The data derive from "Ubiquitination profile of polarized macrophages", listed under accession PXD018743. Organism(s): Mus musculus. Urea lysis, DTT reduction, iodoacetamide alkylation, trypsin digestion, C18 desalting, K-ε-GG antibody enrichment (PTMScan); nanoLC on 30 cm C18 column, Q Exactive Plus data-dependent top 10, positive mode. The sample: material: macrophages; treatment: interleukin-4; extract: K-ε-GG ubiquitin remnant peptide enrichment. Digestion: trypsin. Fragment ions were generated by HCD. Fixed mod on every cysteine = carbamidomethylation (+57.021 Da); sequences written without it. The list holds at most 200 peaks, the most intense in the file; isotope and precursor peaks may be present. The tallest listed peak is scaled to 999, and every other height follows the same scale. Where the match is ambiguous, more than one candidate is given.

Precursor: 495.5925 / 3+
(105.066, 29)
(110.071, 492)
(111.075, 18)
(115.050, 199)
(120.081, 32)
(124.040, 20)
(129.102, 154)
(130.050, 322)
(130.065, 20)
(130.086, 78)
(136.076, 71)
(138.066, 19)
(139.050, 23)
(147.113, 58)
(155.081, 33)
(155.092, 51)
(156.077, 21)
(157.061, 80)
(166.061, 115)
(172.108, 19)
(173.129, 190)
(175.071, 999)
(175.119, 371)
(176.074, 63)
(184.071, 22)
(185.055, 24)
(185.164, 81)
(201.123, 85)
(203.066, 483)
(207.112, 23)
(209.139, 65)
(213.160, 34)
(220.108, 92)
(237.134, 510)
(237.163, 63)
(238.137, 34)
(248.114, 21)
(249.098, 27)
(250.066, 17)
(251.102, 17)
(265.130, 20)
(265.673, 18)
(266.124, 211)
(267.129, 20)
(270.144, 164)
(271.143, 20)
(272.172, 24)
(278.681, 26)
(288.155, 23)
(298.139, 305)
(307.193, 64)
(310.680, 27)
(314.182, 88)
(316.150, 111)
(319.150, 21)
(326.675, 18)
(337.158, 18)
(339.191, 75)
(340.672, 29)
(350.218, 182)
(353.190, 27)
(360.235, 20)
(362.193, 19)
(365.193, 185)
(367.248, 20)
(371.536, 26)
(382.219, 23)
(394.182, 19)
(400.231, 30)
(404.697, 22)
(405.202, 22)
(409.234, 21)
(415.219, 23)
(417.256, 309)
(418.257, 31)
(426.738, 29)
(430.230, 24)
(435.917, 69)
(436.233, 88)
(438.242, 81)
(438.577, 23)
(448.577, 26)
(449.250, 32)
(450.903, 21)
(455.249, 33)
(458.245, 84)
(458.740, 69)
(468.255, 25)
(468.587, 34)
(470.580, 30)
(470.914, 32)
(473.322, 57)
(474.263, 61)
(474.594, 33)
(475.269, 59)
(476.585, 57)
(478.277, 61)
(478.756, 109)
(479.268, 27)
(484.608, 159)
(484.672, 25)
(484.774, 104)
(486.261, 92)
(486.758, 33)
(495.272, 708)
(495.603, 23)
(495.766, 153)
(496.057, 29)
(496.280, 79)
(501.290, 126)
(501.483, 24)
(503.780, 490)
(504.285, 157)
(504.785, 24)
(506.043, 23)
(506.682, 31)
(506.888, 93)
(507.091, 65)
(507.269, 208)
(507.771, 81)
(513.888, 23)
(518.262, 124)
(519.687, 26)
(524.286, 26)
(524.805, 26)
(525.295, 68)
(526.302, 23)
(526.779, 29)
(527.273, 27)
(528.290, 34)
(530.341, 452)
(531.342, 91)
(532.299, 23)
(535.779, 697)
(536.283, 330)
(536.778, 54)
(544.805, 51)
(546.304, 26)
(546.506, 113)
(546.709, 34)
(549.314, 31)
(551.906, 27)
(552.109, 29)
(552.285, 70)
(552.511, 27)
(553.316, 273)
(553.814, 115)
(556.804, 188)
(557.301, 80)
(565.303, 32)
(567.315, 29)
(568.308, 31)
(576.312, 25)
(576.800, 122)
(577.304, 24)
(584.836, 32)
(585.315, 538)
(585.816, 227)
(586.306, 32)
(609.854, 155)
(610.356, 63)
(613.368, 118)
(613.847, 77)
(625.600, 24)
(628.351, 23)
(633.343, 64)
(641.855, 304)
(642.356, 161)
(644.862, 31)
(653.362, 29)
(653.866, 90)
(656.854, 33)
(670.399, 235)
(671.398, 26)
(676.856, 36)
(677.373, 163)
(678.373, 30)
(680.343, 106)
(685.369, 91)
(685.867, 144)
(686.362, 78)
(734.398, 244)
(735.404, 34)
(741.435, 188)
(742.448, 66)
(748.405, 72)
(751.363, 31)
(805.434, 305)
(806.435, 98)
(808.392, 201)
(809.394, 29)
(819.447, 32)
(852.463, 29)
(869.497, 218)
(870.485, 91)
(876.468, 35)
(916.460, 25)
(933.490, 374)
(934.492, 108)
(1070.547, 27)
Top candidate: DSIVHQAGM[+15.9949]LK[+114.0429]R (confidence 0.99)
Modified residues: oxidation on M9 and a diglycine remnant of ubiquitin on K11
Formula: C61H105N21O20S
Calculated mass: 1483.7565 Da
Precursor error: -0.6 ppm
Bonds covered: 11 of 11
Protein: Actin-related protein 2/3 complex subunit 2 (Arpc2, Q9CVB6)
Protein's organism: Mus musculus
Observed mass: 1483.756 Da
Stretches of unproven order: none
Peak identities:
- y1, 175.119
- y2, 417.256
- y3, 530.341
- y3^2+, 265.673
- y4, 677.373
- y4^2+, 339.191
- y5, 734.398
- y6, 805.434
- y7, 933.490
- y8, 1070.547
- y8^2+, 535.779
- y9^2+, 585.315
- y10^2+, 641.855
- y11^2+, 685.369
- b2, 203.066
- b3, 316.150
- b4, 415.219
- b6^2+, 340.672
- b8, 808.392
- b8^2+, 404.697
- y2-NH3, 400.231
- y4-CH4SO^2+, 307.193
- y5-CH4SO, 670.399
- y6-CH4SO, 741.435
- y7-CH4SO, 869.497
- y7-NH3, 916.460
- y7-NH3^2+, 458.740
- y8-CH4SO^2+, 503.780
- y9-CH4SO^2+, 553.316
- y9-NH3^2+, 576.800
- y10-CH4SO^2+, 609.854
- y10-NH3^2+, 633.343
- y11-NH3^2+, 676.856
- b2-H2O, 185.055
- b3-H2O, 298.139
- a2, 175.071
- a3, 288.155
- precursor-CH4SO^3+, 474.263
- int SI-CO, 173.129
- int IV-CO, 185.164
- int SI, 201.123
- int VH-CO, 209.139
- int IV, 213.160
- int VH, 237.134
- int HQ, 266.124
- int HQA, 337.158
- int IVH, 350.218
- int VHQ, 365.193
- int HQAG, 394.182
- int VHQA, 436.233
- int IVHQ, 478.277
- immonium H, 110.071
- immonium H isotope, 111.075
- a2 isotope, 176.074
- int VH isotope, 238.137
- int HQ isotope, 267.129
- b8^2+ isotope, 405.202
- y2 isotope, 418.257
- precursor-CH4SO^3+ isotope, 474.594
- y8-CH4SO^2+ isotope, 504.285
- y8-CH4SO^2+ 2nd isotope, 504.785
- y3 isotope, 531.342
- y8^2+ isotope, 536.283
- y9-CH4SO^2+ isotope, 553.814
- y9-NH3^2+ isotope, 577.304
- y9^2+ isotope, 585.816
- y10-CH4SO^2+ isotope, 610.356
- y10^2+ isotope, 642.356
- y5-CH4SO isotope, 671.398
- y4 isotope, 678.373
- y11^2+ isotope, 685.867
- y5 isotope, 735.404
- y6 isotope, 806.435
- b8 isotope, 809.394
- y7 isotope, 934.492